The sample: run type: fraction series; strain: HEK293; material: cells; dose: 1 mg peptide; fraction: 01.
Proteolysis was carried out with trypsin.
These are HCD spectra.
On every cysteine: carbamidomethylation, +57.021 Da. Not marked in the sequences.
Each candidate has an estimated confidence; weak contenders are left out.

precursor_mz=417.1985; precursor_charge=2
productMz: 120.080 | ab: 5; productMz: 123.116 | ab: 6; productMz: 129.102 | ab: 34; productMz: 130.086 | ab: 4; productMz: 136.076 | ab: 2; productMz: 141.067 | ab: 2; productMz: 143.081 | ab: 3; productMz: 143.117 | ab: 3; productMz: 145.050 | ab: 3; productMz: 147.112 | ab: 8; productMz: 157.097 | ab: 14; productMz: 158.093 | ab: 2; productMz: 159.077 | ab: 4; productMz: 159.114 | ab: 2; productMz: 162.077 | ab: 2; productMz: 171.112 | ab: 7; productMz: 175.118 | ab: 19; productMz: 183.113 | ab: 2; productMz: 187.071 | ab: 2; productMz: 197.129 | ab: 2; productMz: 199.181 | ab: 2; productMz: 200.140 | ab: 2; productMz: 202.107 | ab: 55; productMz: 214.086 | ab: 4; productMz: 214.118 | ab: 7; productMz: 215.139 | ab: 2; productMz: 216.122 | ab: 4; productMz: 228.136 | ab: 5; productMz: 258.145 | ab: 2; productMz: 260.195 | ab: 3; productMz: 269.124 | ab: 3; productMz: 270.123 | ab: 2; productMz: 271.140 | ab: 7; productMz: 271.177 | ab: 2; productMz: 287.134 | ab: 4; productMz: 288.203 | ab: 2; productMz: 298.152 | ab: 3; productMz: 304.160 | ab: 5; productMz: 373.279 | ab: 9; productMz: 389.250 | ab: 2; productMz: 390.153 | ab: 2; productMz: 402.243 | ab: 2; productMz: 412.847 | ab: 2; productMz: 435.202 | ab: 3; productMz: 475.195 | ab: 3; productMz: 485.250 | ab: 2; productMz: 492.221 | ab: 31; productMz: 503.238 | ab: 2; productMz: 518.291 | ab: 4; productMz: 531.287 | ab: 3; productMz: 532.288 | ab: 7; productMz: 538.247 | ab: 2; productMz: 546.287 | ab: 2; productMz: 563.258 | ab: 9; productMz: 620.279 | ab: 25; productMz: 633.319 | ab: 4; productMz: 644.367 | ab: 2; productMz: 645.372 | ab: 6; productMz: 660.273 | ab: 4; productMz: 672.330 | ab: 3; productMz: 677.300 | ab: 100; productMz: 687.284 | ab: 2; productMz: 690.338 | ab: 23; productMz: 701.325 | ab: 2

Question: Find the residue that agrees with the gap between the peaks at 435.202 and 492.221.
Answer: The step is 57.019; glycine (G) has residue mass 57.021 and matches it.

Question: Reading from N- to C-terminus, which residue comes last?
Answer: Arginine, i.e. R.

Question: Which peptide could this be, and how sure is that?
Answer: (+43.01)-LGGAGMER (almost certain, 99%)

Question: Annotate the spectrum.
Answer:
y7: 677.300
a1: 129.102
y4: 492.221
y6: 620.279
y1: 175.118
b1: 157.097
y5: 563.258
b2: 214.118
b3: 271.140
y2: 304.160
y2-NH3: 287.134
y7-NH3: 660.273
y3: 435.202
y4-NH3: 475.195
y1-NH3: 158.093

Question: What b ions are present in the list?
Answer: b1, b2 and b3.